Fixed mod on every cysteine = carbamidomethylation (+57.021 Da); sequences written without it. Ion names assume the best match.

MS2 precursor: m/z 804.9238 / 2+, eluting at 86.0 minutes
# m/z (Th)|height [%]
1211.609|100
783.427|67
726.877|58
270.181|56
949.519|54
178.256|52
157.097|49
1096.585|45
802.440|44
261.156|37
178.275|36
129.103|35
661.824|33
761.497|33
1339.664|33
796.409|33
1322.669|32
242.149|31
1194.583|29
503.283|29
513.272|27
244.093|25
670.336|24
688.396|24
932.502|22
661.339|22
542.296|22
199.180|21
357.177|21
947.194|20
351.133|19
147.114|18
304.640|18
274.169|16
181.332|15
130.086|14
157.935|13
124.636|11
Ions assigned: 147.114 = y1 | 261.156 = y2 | 503.283 = y4 | 688.396 = y6 | 802.440 = y7 | 949.519 = y8 | 1096.585 = y9 | 1211.609 = y10 | 1339.664 = y11 | 670.336 = y11^2+ | 726.877 = y12^2+ | 157.097 = b1 | 270.181 = b2 | 513.272 = b4 | 130.086 = y1-NH3 | 1194.583 = y10-NH3 | 661.339 = y11-H2O^2+ | 661.824 = y11-NH3^2+ | 129.103 = a1 | 796.409 = precursor-NH3^2+ | 242.149 = int(LQ) | 244.093 = int(QD) | 357.177 = int(LQD)
Top candidate: (+43.01)-LLQDFFNGKELNK
Confidence: good
Precursor mass error: +1.4 ppm
Intensity explained: 68%
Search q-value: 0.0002

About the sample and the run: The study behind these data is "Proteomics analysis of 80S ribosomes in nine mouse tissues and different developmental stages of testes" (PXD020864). Origin (species): Mus musculus. Conditions of this sample: material: kidney; time: adult; extract: 80S ribosome (monosome) proteins. Enzyme used for proteolysis: trypsin. The spectra come from Orbitrap Fusion Lumos, and fragmentation was by HCD.